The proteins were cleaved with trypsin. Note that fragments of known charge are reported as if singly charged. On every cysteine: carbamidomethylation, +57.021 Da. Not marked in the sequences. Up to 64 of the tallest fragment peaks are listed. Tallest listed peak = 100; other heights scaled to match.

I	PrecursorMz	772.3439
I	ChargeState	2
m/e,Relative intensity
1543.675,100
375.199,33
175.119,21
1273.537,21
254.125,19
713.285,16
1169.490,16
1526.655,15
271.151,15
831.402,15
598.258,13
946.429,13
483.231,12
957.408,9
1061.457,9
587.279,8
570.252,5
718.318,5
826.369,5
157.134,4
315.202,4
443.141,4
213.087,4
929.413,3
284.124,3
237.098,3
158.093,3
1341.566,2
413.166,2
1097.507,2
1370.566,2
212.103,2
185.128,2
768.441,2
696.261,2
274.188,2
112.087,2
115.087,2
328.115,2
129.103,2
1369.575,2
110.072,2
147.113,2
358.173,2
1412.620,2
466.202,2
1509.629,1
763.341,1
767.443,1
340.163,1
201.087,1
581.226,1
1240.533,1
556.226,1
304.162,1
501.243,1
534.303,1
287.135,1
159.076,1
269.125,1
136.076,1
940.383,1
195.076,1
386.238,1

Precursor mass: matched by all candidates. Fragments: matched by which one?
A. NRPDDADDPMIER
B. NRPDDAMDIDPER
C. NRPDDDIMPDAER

Selected: C, NRPDDDIMPDAER. Matches (b and y ions) = 10 for A, 10 for B and 18 for C.

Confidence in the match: 0.99
Explained peaks: 112.087 imm(R-NH3); 158.093 y1-NH3; 175.119 y1; 201.087 int. AE; 213.087 int. PD; 254.125 b2-NH3; 271.151 b2; 284.124 int. PDA; 287.135 y2-NH3; 304.162 y2; 328.115 int. PDD; 358.173 y3-NH3; 375.199 y3; 413.166 int. PDAE; 443.141 int. PDDD; 466.202 b4-NH3; 483.231 b4; 556.226 int. PDDDI; 570.252 y5-NH3; 581.226 b5-NH3; 587.279 y5; 598.258 b5; 696.261 b6-NH3; 713.285 b6; 718.318 y6; 763.341 parent-H2O 2+; 826.369 b7; 831.402 y7; 929.413 a8; 940.383 b8-NH3; 946.429 y8; 957.408 b8; 1061.457 y9; 1169.490 b10; 1240.533 b11; 1273.537 y11; 1341.566 a12; 1369.575 b12; 1412.620 y12-NH3; 1543.675 parent